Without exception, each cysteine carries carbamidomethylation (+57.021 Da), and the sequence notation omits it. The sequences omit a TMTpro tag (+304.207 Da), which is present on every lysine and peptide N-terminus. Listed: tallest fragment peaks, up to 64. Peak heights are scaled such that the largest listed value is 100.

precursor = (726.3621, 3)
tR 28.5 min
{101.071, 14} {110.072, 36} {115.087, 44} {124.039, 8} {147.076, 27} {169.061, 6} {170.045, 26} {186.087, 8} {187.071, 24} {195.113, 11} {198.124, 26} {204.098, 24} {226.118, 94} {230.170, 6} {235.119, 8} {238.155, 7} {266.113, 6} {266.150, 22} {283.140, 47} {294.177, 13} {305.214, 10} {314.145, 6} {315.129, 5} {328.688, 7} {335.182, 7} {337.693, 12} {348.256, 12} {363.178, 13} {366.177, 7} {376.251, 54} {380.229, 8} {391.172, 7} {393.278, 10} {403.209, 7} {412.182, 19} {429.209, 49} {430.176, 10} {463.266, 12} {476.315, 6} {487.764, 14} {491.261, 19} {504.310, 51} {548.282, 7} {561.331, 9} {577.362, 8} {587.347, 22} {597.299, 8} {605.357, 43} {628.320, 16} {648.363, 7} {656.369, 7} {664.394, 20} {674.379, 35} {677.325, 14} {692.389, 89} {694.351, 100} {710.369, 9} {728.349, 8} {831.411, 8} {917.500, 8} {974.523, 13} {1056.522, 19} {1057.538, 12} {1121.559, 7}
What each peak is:
147.076 → y1 +Q
204.098 → y2 +G
429.209 → y4 +PQ
597.299 → y6 +PA
694.351 → y7 +P
831.411 → y8 +H
1056.522 → y10 +PQ
376.251 → b1 +A
504.310 → b2 +Q
605.357 → b3 +T
692.389 → b4 +S
917.500 → b6 +PQ
974.523 → b7 +G
1121.559 → b8 +M[+15.9949]
186.087 → y2-H2O
187.071 → y2-NH3
314.145 → y3-H2O
315.129 → y3-NH3
412.182 → y4-NH3
677.325 → y7-NH3
587.347 → b3-H2O
674.379 → b4-H2O
348.256 → a1
476.315 → a2
577.362 → a3
664.394 → a4
195.113 → int. PP
198.124 → int. PQ-CO
226.118 → int. PQ
235.119 → int. HP
266.150 → int. PPA
283.140 → int. PQG
363.178 → int. PQH
403.209 → int. HPPA
430.176 → int. PQGM[+15.9949]
491.261 → int. PPAPQ
548.282 → int. PPAPQG
628.320 → int. PQHPPA
101.071 → imm(Q)
110.072 → imm(H)
305.214 → whole tag
Putative peptide: AQTSPQGM[+15.9949]PQHPPAPQGQ
Estimated probability: 99%
Close rivals: none found
Modifications: oxidation on M8 | Formula: C86[13C]7H146N26[15N]2O30S | Explained intensity: 80% | Bond coverage: 13 of 17 | Protein match: Far upstream element-binding protein 1 (FUBP1, Q96AE4) | Location: 627-644 | Organism: Homo sapiens | Precursor neutral mass: 2176.064 Da | Termini: one end was not made by the enzyme | Residues the ladder does not order: P5-Q6, P9-Q10, P13-A14, P15-Q16

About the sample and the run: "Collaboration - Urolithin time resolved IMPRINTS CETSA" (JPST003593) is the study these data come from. This sample is of Homo sapiens origin. The sample: strain: HEK293; material: cells; fraction: 2. The digesting enzyme was trypsin. For these measurements the instrument was Q Exactive and fragmentation was done by HCD.